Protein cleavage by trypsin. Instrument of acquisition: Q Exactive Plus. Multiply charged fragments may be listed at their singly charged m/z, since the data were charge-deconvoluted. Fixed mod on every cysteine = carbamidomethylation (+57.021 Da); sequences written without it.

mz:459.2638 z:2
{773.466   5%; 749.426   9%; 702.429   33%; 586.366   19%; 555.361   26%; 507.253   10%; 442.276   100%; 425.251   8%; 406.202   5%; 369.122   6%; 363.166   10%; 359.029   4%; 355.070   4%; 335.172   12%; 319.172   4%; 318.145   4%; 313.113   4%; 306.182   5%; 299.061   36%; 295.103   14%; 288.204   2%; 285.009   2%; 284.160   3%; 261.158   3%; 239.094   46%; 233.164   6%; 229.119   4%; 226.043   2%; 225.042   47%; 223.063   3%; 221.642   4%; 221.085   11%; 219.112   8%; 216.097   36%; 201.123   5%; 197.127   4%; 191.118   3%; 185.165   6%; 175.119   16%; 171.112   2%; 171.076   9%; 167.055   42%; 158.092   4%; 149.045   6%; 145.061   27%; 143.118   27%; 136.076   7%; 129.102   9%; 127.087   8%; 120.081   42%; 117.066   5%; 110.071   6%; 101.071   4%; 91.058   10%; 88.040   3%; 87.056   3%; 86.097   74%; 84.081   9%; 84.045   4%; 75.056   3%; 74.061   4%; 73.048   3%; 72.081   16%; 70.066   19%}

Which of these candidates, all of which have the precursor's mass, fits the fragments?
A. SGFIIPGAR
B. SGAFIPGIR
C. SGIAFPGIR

Choice B (SGAFIPGIR).

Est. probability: 0.99
Annotation: 175.119: y1; 288.204: y2; 442.276: y4; 221.642: y4(2+); 555.361: y5; 702.429: y6; 773.466: y7; 145.061: b2; 216.097: b3; 363.166: b4; 158.092: y1-17; 425.251: y4-17; 117.066: a2; 335.172: a4; 143.118: internal GI-28; 171.112: internal GI; 191.118: internal AF-28; 219.112: internal AF; 233.164: internal FI-28; 261.158: internal FI; 70.066: Imm-P; 86.097: Imm-L/I; 120.081: Imm-F